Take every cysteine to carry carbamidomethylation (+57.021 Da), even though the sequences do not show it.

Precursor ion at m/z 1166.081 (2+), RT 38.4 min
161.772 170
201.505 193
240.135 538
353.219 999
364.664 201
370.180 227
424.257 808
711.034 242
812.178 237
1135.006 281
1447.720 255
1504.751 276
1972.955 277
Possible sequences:
#1 (+26)-GGVLAMANSGPATNGSQFFITHK: 0.40
Annotation:
y13: 1447.720
y14: 1504.751
b3: 240.135
b4: 353.219
b5: 424.257

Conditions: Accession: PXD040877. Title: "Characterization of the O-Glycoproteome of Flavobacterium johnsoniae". The specimen is from Flavobacterium johnsoniae UW101. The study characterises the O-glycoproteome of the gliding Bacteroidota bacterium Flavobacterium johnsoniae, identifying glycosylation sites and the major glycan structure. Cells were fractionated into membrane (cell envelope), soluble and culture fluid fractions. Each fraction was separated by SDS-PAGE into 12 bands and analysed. Sample details: strain: UW101; extract: SDS-PAGE gel bands, trypsin digest. The peptides result from digestion with trypsin. These spectra were measured on Orbitrap Fusion Lumos.